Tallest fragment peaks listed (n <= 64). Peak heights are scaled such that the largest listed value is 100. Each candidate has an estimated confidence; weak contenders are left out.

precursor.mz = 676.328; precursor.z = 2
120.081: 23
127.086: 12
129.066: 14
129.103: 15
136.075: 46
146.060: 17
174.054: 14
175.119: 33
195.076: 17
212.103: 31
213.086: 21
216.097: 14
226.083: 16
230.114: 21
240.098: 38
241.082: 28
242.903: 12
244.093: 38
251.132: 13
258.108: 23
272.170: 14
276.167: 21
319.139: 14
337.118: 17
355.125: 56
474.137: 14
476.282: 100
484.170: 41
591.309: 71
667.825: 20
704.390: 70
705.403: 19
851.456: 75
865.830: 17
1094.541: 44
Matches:
1. QENEFIDSLTR, confident, 99%
Modifications: none; Monoisotopic mass: 1350.6416 Da; Protein: C-type MBL-2 protein (PTSG_03456, F2U591); Stretches of unproven order: Q1-E2, N3-E4, S8-L9
Peaks accounted for: [(476.282, "y4"), (851.456, "y7"), (591.309, "y5"), (704.390, "y6"), (355.125, "b3-NH3"), (1094.541, "y9"), (484.170, "b4-NH3"), (240.098, "b2-H2O"), (244.093, "internal EN"), (175.119, "y1"), (241.082, "b2-NH3"), (258.108, "b2"), (120.081, "imm. F"), (276.167, "y2"), (230.114, "a2"), (226.083, "internal EN-H2O"), (216.097, "internal EN-CO")]

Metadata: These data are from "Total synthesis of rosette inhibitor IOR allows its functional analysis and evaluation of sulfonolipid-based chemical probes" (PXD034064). Digestion: trypsin.